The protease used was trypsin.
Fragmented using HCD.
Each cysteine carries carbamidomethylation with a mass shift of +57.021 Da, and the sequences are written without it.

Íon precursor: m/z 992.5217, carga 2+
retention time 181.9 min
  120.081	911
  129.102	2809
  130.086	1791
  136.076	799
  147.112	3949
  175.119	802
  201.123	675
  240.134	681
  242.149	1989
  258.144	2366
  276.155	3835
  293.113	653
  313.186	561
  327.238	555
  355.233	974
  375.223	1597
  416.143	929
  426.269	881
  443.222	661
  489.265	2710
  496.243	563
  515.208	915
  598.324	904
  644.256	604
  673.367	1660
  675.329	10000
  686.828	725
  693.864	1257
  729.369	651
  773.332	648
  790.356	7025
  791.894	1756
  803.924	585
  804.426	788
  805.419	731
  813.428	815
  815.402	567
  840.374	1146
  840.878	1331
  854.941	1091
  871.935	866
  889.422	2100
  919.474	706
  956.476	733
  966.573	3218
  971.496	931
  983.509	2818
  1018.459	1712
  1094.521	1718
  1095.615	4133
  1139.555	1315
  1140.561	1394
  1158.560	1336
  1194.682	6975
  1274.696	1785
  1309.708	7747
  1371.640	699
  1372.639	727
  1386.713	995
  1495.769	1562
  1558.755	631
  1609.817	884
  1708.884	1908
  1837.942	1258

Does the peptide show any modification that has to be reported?
Yes, it carries deamidation on N13.

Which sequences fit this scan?
AGLLAGDRLVEVN(+0.98)GENVEK
P(correct): 0.99
Runners-up: nothing close

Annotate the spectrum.
m/z 129.102: y1-18
m/z 130.086: y1-17
m/z 147.112: y1
m/z 242.149: b3
m/z 258.144: y2-18
m/z 276.155: y2
m/z 327.238: a4
m/z 355.233: b4
m/z 375.223: y3
m/z 416.143: int. N(+0.98)GEN
m/z 426.269: b5
m/z 489.265: y4
m/z 598.324: b7
m/z 675.329: y6
m/z 693.864: y12^2+
m/z 773.332: y7-17
m/z 790.356: y7
m/z 805.419: b16^2+
m/z 815.402: y15^2+
m/z 854.941: b17^2+
m/z 889.422: y8
m/z 919.474: b18^2+
m/z 966.573: b10
m/z 983.509: parent-18^2+
m/z 1018.459: y9
m/z 1095.615: b11
m/z 1194.682: b12
m/z 1309.708: b13
m/z 1386.713: y12
m/z 1495.769: b15
m/z 1558.755: y14
m/z 1609.817: b16
m/z 1708.884: b17
m/z 1837.942: b18